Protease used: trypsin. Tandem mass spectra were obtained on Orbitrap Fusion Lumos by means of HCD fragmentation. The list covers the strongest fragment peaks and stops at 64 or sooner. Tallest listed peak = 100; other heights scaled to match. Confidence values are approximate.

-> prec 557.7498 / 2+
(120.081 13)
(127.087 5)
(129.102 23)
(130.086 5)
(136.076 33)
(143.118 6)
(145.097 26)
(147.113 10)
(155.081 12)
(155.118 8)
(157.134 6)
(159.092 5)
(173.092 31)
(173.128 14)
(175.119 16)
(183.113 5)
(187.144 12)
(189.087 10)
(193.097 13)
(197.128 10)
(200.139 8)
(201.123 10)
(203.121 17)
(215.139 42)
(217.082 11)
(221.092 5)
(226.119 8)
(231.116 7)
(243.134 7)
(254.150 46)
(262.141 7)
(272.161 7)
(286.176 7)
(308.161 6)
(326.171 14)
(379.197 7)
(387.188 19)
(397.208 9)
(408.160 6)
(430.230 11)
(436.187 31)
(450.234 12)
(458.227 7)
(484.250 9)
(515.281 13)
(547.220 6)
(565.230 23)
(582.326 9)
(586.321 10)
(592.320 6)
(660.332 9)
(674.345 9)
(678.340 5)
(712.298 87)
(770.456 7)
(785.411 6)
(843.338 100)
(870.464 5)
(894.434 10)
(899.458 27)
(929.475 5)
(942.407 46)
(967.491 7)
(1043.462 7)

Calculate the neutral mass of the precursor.
By the relation M = (m/z − 1.00728) × 2, M is 1113.485 Da.

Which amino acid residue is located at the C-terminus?
Lysine, i.e. K.

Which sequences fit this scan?
ATVMFEC[Propionamide]DK
Est. probability: 90%

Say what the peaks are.
mz,ion
843.338,y6
712.298,y5
254.150,b3-H2O
942.407,y7
436.187,y3
173.092,b2
145.097,a2
129.102,y1-H2O
565.230,y4
203.121,internal-VM-CO
173.128,internal-TV-CO
120.081,imm(F)
155.081,b2-H2O
147.113,y1
201.123,internal-TV
1043.462,y8
272.161,b3
231.116,internal-VM
262.141,y2
547.220,y4-H2O
408.160,internal-MFE
183.113,internal-TV-H2O
130.086,y1-NH3